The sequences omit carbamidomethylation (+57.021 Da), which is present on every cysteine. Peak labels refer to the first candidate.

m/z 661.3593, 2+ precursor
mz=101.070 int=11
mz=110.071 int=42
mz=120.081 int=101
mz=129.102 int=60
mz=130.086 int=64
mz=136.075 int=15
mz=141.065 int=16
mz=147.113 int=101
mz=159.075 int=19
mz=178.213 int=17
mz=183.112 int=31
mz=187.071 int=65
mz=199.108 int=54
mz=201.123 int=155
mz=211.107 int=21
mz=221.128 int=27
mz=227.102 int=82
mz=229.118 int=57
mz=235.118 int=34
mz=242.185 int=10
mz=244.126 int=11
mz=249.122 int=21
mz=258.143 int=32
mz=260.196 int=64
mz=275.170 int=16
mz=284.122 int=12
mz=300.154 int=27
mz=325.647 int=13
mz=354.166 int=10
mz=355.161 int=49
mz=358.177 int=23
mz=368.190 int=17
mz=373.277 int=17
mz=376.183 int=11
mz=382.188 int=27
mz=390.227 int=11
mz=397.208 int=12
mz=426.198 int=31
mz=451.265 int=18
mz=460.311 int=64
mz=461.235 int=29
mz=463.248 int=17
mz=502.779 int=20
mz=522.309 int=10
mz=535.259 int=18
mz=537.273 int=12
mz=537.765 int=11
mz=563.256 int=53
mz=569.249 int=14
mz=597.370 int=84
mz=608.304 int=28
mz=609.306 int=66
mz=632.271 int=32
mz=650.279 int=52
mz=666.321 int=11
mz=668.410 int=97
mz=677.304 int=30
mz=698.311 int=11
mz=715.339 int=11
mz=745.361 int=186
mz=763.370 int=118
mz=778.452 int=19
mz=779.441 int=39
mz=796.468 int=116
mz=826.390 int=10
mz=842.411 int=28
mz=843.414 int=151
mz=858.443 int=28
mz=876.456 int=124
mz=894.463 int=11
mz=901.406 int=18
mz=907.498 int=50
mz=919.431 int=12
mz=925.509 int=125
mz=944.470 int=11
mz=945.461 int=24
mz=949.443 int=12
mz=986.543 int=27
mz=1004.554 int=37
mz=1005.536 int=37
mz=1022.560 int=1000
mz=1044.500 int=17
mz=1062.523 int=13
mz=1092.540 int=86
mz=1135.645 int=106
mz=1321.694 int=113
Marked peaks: 101.070 is imm Q; 110.071 is imm H; 129.102 is y1-H2O+; 130.086 is y1-NH3+; 147.113 is y1+; 159.075 is a2+; 183.112 is internal SI-H2O; 187.071 is b2+; 199.108 is internal PE-CO; 201.123 is internal SI; 227.102 is internal PE; 229.118 is internal DL; 242.185 is y2-H2O+; 260.196 is y2+; 300.154 is b3+; 355.161 is internal PEQ; 373.277 is y3+; 390.227 is y7-NH3++; 397.208 is b4+; 426.198 is internal PEQA; 451.265 is internal HSII; 460.311 is y4+; 502.779 is y9-H2O++; 563.256 is internal PEQAH; 597.370 is y5+; 668.410 is y6+; 778.452 is y7-H2O+; 779.441 is y7-NH3+; 796.468 is y7+; 907.498 is y8-H2O+; 925.509 is y8+; 949.443 is b9+; 1004.554 is y9-H2O+; 1005.536 is y9-NH3+; 1022.560 is y9+; 1044.500 is b10-H2O+; 1062.523 is b10+; 1135.645 is y10+
Candidates, best first:
#1 ADLPEQAHSIIK (confident)
PTMs: none | Chemical formula: C58H96N16O19 | Theoretical neutral mass: 1320.7038 Da | Precursor mass error: +0.2 ppm | Bonds covered: 10 of 11 | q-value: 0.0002 | Order not shown by the fragments: A1-D2

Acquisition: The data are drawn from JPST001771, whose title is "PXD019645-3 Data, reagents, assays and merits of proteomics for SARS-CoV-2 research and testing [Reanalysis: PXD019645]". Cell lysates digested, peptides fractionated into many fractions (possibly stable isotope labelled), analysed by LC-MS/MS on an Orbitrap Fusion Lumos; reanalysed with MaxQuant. Proteolytic enzyme: trypsin. These spectra were measured on Orbitrap Fusion Lumos.